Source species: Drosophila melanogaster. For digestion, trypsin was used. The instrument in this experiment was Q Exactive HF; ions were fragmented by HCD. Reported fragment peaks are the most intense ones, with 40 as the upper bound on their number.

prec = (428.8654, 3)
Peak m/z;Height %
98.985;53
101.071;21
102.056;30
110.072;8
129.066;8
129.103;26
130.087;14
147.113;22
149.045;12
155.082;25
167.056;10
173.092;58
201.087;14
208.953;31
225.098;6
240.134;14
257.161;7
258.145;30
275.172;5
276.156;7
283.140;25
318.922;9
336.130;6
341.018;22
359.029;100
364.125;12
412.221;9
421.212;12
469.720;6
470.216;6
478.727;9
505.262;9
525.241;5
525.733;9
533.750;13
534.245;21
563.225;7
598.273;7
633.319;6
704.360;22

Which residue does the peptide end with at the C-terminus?
It is lysine (K).

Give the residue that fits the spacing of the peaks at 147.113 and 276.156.
Taking the difference yields 129.043, in agreement with glutamate (E), residue mass 129.043.

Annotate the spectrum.
101.071: imm. Q, 102.056: imm. E, 110.072: imm. H, 129.103: y1-H2O, 130.087: y1-NH3, 147.113: y1, 173.092: a2, 201.087: b2, 258.145: y2-H2O, 276.156: y2, 421.212: y7 2+, 469.720: y8-H2O 2+, 470.216: y8-NH3 2+, 478.727: y8 2+, 505.262: y4, 533.750: y9-H2O 2+, 534.245: y9-NH3 2+, 563.225: b5-H2O, 598.273: y10-H2O 2+, 633.319: y5, 704.360: y6

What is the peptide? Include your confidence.
AEQDHAQTQEK, 99%

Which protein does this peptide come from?
Myosin heavy chain, muscle (Mhc, P05661), residues 1770 to 1780 (not unique: other genes encoding it, 1).

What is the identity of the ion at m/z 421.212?
The peak at m/z 421.212 is assigned to y7 2+, which represents the last 7 residues (HAQTQEK), charge 2+.

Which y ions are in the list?
y1, y2, y4, y5, y6, y7 and y8.

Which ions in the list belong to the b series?
b2.